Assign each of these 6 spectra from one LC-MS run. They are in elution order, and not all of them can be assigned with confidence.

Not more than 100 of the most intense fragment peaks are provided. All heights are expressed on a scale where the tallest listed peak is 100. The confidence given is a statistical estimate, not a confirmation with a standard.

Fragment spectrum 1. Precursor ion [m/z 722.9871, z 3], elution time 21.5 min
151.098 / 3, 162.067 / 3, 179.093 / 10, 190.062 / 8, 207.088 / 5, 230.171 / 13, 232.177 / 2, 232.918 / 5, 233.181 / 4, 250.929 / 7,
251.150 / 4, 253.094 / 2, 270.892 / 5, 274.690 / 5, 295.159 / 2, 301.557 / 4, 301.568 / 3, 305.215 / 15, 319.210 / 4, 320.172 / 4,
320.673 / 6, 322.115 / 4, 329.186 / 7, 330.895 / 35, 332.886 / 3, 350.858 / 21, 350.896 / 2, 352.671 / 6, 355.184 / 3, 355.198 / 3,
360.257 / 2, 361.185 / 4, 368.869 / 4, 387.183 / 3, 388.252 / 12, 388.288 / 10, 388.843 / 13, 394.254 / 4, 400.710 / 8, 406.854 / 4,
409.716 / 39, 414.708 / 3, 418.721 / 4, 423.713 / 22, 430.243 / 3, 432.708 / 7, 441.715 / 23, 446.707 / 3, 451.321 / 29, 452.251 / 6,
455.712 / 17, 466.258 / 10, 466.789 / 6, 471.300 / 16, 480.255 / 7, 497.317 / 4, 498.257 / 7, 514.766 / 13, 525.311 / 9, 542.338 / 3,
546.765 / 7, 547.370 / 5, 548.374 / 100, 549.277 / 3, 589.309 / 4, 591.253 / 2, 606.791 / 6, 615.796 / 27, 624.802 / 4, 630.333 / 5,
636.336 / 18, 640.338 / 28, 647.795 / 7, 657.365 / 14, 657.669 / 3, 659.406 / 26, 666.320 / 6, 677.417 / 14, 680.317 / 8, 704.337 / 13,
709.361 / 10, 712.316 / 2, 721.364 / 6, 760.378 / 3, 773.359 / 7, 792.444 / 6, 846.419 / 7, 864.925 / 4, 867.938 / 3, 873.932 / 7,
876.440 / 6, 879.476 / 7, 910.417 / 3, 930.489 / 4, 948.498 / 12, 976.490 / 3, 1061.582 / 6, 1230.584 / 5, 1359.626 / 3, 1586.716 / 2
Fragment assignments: 274.690 [y_2 2+], 295.159 [b_2 2+], 305.215 [cleaved tag], 352.671 [b_3 2+], 387.183 [b_4-H3PO4 2+], 451.321 [y_1], 452.251 [b_1], 455.712 [b_5-H3PO4 2+], 525.311 [b_2-CH4SO], 548.374 [y_2], 589.309 [b_2], 640.338 [b_3-CH4SO], 659.406 [y_3-H2O], 677.417 [y_3], 704.337 [b_3], 773.359 [b_4-H3PO4], 792.444 [y_4], 879.476 [y_5], 910.417 [b_5-H3PO4], 948.498 [y_6-H3PO4], 1061.582 [y_7-H3PO4]
Proposed peptides:
- (tmtpro)-M(ox)HDS(ph)HLS(ph)SDEPK(tmtpro): 90%
- (tmtpro)-M(ox)HDS(ph)HLSS(ph)DEPK(tmtpro): 5%
Positional isomers that this scan does not fully resolve.
Molecular formula: C72[13C]14H139N19[15N]4O35P2S | Calculated mass: 2165.9351 Da | Precursor mass error: +2.0 ppm | Source protein: Excitatory amino acid transporter 2 (Slc1a2, P43006) | Location: 18-29 | Observed mass: 2165.939 Da

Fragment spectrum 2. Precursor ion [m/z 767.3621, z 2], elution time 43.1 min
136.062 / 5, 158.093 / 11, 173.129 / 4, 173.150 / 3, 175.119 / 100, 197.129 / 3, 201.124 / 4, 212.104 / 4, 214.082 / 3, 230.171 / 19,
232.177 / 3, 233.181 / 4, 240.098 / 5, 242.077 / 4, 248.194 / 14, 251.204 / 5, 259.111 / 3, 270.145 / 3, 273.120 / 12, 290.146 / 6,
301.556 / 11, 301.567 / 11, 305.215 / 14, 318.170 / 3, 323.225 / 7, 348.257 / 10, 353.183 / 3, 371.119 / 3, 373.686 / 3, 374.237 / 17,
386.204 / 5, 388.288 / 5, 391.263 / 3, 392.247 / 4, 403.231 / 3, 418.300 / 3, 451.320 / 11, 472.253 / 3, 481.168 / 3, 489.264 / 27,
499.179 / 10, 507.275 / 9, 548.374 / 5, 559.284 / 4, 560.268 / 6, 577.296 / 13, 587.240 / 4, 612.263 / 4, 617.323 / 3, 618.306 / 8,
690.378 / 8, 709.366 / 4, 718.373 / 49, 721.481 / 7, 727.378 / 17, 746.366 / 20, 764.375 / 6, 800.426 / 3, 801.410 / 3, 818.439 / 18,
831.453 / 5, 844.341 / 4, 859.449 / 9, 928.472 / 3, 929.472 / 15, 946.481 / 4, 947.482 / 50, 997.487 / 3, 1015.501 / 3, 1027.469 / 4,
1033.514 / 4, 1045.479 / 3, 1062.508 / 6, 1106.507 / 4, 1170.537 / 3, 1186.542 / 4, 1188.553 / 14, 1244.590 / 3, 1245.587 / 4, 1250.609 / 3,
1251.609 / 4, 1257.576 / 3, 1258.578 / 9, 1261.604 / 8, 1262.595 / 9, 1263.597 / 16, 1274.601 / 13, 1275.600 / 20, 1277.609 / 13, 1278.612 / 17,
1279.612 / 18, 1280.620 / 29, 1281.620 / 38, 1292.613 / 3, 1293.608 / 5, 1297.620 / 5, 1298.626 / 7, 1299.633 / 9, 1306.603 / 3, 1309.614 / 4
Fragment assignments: 158.093 [y_1-NH3], 173.129 [internal-LS-CO], 175.119 [y_1], 201.124 [internal-LS], 273.120 [y_2-NH3], 290.146 [y_2], 305.215 [cleaved tag], 386.204 [y_3-NH3], 403.231 [y_3], 472.253 [y_4-H2O], 489.264 [b_2-H3PO4], 559.284 [y_5-H2O], 560.268 [y_5-NH3], 577.296 [y_5], 587.240 [b_2], 618.306 [b_3-H3PO4], 690.378 [y_6], 718.373 [precursor-H3PO4 2+], 746.366 [b_4-H3PO4], 800.426 [y_7-H2O], 801.410 [y_7-NH3], 818.439 [y_7], 844.341 [b_4], 859.449 [b_5-H3PO4], 929.472 [y_8-H2O], 946.481 [b_6-H3PO4], 947.482 [y_8], 1033.514 [b_7-H3PO4], 1045.479 [y_9-NH3], 1062.508 [y_9]
Proposed peptides:
- (tmtpro)-S(ph)DEQLSSLDR: 99%
Molecular formula: C53[13C]7H102N15[15N]2O27P | Calculated mass: 1532.7044 Da | Precursor mass error: +3.4 ppm | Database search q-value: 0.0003 | Source protein: CRK SH3-binding GNRP (Rapgef1, Q3UHC1) | Location: 375-384 | Observed mass: 1532.710 Da

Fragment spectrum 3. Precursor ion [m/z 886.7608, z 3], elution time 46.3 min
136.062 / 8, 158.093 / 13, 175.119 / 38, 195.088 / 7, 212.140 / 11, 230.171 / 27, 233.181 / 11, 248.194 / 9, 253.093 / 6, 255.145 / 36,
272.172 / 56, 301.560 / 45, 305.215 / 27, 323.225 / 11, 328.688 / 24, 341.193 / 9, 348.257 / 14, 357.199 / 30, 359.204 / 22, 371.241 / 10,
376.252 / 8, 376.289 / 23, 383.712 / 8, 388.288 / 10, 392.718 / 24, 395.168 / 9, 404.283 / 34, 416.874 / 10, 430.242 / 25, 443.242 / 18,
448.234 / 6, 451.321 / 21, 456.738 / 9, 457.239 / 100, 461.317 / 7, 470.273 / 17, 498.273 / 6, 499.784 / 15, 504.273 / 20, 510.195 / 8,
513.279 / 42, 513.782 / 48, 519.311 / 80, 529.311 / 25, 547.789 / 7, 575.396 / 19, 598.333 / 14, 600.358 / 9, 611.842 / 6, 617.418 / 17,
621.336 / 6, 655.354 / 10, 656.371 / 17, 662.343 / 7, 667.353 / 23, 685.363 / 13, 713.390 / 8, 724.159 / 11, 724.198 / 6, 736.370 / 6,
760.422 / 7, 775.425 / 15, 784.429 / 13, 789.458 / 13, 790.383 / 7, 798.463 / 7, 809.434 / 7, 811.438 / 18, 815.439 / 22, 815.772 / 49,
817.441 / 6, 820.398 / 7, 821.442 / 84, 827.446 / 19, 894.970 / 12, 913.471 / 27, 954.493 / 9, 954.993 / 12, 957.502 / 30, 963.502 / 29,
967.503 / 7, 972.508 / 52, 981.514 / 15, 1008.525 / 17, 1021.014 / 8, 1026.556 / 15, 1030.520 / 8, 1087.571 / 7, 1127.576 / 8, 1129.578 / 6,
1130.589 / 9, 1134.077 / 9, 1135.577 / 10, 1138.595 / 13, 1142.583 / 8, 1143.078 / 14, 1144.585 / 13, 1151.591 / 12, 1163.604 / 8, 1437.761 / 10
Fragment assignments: 158.093 [y_1-NH3], 175.119 [y_1], 195.088 [internal-HG], 253.093 [internal-DH], 255.145 [y_2-NH3], 272.172 [y_2], 305.215 [cleaved tag], 328.688 [b_3 2+], 341.193 [y_3-H2O], 357.199 [b_4 2+], 359.204 [y_3], 376.289 [a_1], 383.712 [b_5-H2O 2+], 392.718 [b_5 2+], 395.168 [internal-HGAE], 404.283 [b_1], 430.242 [y_4], 448.234 [b_6-H2O 2+], 457.239 [b_6 2+], 510.195 [internal-ITQS(ph)], 513.279 [y_10-H3PO4 2+], 513.782 [b_7 2+], 519.311 [b_2], 529.311 [y_5], 598.333 [y_6-H3PO4], 611.842 [b_9-H2O 2+], 656.371 [b_3], 685.363 [y_7-H3PO4], 713.390 [b_4], 784.429 [b_5], 913.471 [b_6], 1026.556 [b_7], 1437.761 [b_11-H3PO4]
Proposed peptides:
- (tmtpro)-VDHGAEIITQS(ph)PSRSS(ph)VASPR: 45%
- (tmtpro)-VDHGAEIIT(ph)QSPSRSS(ph)VASPR: 35%
- (tmtpro)-VDHGAEIITQS(ph)PSRS(ph)SVASPR: 5%
- other: 15%
Positional isomers that this scan does not fully resolve.
Source protein: Microtubule-associated protein 2 (Map2, P20357) | Location: 1773-1793 | Observed mass: 2657.261 Da

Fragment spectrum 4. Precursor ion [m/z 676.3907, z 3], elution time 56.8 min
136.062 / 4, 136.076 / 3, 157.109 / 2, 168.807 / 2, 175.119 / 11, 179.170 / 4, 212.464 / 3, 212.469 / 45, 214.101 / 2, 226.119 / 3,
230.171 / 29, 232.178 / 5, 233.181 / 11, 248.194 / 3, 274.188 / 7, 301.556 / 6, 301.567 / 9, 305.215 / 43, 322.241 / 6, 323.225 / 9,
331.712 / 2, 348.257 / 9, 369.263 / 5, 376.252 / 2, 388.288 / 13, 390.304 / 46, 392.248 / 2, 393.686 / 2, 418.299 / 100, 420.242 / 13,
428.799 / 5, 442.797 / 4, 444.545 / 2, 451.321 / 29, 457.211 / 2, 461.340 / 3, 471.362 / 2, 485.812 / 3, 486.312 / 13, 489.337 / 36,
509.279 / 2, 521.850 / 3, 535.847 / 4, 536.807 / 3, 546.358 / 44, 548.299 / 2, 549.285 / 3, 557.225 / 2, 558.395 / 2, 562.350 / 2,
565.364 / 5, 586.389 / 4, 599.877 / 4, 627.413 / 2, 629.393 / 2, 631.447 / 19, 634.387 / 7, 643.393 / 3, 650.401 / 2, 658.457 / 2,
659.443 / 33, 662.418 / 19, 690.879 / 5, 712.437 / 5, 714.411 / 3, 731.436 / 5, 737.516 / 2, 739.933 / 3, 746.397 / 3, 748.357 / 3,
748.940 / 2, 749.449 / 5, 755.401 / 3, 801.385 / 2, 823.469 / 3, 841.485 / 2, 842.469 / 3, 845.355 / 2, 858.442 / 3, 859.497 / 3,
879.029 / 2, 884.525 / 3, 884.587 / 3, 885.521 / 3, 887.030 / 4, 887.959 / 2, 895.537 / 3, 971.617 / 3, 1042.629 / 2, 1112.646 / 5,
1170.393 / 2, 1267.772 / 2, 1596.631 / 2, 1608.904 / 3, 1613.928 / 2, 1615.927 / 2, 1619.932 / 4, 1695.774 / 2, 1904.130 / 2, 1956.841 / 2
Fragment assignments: 305.215 [cleaved tag], 331.712 [y_3 2+], 369.263 [b_1 2+], 442.797 [b_2 2+], 451.321 [y_1], 486.312 [b_3 2+], 535.847 [b_4 2+], 565.364 [y_2], 599.877 [b_5 2+], 634.387 [b_6-H3PO4 2+], 662.418 [y_3], 731.436 [y_4-H3PO4], 737.516 [b_1], 739.933 [b_8-H3PO4 2+], 859.497 [y_5-H3PO4], 884.587 [b_2], 971.617 [b_3], 1267.772 [b_6-H3PO4]
Proposed peptides:
- (tmtpro)-K(tmtpro)FSVQS(ph)PNK(tmtpro): 90%
Molecular formula: C70[13C]21H151N16[15N]6O26P | Calculated mass: 2026.1434 Da | Precursor mass error: +3.4 ppm | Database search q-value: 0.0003 | Source protein: WD repeat domain 17 (Wdr17, E9Q271) | Location: 328-336 | Observed mass: 2026.150 Da

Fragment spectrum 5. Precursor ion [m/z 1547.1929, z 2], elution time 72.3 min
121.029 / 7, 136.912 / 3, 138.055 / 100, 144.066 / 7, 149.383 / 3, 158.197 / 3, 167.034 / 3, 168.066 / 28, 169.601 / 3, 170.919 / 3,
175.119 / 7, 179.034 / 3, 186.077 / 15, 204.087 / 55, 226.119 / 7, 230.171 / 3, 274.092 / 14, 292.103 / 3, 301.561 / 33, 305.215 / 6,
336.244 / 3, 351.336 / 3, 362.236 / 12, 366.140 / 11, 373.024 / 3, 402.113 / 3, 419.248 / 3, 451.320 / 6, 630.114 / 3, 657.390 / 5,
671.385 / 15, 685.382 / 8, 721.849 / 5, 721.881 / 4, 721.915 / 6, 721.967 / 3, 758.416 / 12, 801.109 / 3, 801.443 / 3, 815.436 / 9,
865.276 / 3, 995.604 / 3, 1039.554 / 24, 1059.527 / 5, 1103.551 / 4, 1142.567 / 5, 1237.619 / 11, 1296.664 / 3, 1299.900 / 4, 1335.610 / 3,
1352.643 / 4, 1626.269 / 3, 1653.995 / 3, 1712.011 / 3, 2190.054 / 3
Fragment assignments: 175.119 [y_1], 305.215 [cleaved tag], 362.236 [b_1], 657.390 [a_4], 671.385 [y_6], 685.382 [b_4], 758.416 [y_7], 1039.554 [y_10-CH4SO], 1059.527 [b_8], 1103.551 [y_10], 1142.567 [b_9-CH4SO]
Proposed peptides:
- (tmtpro)-GPPEGSETM(ox)PYIDES(ph)PTM(ox)SPQLSAR: 80%
- (tmtpro)-GPPEGSETM(ox)PY(ph)IDESPTM(ox)SPQLSAR: 10%
Positional isomers that this scan does not fully resolve.
Source protein: Active breakpoint cluster region-related protein (Abr, Q5SSL4) | Location: 39-63 | Observed mass: 3092.371 Da

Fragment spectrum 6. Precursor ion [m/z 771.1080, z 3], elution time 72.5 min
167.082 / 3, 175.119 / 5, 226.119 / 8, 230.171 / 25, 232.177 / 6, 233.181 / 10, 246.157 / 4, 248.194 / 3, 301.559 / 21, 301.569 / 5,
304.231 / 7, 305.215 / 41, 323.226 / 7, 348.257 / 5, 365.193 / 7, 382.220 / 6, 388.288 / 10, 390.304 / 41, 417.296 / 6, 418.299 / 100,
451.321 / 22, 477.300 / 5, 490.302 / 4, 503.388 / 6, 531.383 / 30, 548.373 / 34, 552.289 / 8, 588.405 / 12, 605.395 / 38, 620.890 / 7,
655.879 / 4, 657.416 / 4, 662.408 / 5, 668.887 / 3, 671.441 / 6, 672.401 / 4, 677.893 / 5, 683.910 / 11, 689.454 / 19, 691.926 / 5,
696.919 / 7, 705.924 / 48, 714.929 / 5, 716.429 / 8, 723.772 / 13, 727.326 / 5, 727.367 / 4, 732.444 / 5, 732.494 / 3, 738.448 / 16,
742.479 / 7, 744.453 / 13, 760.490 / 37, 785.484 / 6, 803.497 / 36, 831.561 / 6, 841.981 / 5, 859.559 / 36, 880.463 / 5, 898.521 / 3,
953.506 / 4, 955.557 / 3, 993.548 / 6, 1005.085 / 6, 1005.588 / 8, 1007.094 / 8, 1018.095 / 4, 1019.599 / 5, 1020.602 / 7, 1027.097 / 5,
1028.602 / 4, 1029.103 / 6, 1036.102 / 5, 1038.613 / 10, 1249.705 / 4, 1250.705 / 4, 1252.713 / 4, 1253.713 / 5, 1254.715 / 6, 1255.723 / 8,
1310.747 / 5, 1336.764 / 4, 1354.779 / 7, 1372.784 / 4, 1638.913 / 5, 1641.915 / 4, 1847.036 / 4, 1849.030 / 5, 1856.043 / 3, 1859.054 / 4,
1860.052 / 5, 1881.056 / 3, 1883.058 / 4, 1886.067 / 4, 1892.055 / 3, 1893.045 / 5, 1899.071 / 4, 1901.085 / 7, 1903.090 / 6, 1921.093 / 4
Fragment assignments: 226.119 [internal-PQ], 305.215 [cleaved tag], 382.220 [internal-PQR], 390.304 [a_1], 418.299 [b_1], 451.321 [y_1], 503.388 [a_2], 531.383 [b_2], 548.373 [y_2], 588.405 [b_3], 605.395 [y_3], 620.890 [b_9 2+], 662.408 [b_10-H2O 2+], 671.441 [b_4-H2O], 677.893 [y_10-H3PO4 2+], 689.454 [b_4], 705.924 [b_11-H3PO4 2+], 732.494 [a_5], 738.448 [precursor-H3PO4 3+], 742.479 [b_5-H2O], 760.490 [b_5], 785.484 [y_5-H2O], 803.497 [y_5], 831.561 [a_6], 841.981 [y_14-H3PO4 2+], 859.559 [b_6], 898.521 [y_15-H3PO4 2+], 1354.779 [y_10-H3PO4]
Proposed peptides:
- (tmtpro)-LIGTAVPQRTS(ph)PTGPK(tmtpro): 80%
- (tmtpro)-LIGTAVPQRT(ph)SPTGPK(tmtpro): 20%
Positional isomers that this scan does not fully resolve.
Source protein: Microtubule-associated protein RP/EB family member 3 (Mapre3, Q6PER3) | Location: 152-167 | Observed mass: 2310.302 Da

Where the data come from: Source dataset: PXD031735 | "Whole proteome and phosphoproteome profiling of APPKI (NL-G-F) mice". Organism of origin: Mus musculus. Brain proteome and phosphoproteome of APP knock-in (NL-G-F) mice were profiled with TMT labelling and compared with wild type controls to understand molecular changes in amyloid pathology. The sample: material: brain. Cleaved with trypsin. The instrument in this experiment was Q Exactive HF; ions were fragmented by HCD.